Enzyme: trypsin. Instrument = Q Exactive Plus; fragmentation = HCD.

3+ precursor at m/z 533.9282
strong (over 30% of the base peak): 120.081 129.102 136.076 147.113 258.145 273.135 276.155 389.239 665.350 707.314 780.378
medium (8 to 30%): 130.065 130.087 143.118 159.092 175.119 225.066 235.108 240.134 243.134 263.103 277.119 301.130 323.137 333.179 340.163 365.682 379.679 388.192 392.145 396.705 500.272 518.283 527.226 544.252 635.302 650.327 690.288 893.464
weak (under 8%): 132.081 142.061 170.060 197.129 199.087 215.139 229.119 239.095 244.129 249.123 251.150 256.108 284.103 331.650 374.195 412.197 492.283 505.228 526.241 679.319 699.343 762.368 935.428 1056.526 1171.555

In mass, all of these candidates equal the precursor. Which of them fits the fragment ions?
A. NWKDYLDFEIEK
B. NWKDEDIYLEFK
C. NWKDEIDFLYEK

A; NWKDYLDFEIEK. The matched b and y ions number 15 for A, 6 for B and 7 for C.

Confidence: very high
Assigned peaks: 120.081: immonium F, 129.102: y1-H2O, 130.087: y1-NH3, 136.076: immonium Y, 147.113: y1, 159.092: immonium W, 215.139: int EI-CO, 229.119: int LD, 235.108: int DF-CO, 243.134: int EI, 244.129: int KD, 249.123: int FE-CO, 258.145: y2-H2O, 263.103: int DF, 273.135: a2, 276.155: y2, 277.119: int FE, 284.103: b2-NH3, 301.130: b2, 333.179: y5++, 389.239: y3, 392.145: int DFE, 412.197: b3-NH3, 500.272: y4-H2O, 505.228: int LDFE, 518.283: y4, 526.241: b4-H2O, 527.226: b4-NH3, 544.252: b4, 650.327: y10++, 665.350: y5, 679.319: a5, 690.288: b5-NH3, 707.314: b5, 762.368: y6-H2O, 780.378: y6, 893.464: y7, 935.428: b7, 1056.526: y8, 1171.555: y9